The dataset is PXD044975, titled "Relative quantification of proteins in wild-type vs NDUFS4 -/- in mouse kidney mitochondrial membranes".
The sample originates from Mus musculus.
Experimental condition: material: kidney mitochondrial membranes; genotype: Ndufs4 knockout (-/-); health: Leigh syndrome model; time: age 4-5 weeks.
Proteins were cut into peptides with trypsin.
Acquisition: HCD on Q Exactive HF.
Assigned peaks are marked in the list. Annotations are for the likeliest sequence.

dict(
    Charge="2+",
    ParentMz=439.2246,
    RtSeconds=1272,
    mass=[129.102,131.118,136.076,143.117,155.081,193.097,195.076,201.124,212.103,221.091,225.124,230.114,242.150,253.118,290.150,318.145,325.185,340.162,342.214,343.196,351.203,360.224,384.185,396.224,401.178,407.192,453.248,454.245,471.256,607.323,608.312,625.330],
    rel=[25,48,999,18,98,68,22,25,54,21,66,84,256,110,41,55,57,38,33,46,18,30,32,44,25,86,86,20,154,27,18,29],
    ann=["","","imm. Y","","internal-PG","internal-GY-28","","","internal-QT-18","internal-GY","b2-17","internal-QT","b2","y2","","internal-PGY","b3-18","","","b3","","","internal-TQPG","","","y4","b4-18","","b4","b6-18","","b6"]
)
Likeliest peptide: IQTQPGYA
Probability correct: 90%
Alternative assignments: n/a
Modifications: none
Monoisotopic mass: 876.4341 Da
Intensity explained: 85%
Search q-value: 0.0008
From protein: Solute carrier family 25 member 3 (Slc25a3, Q8VEM8)
Residues: 185-192
Precursor neutral mass: 876.435 Da
Termini: one end was not made by the enzyme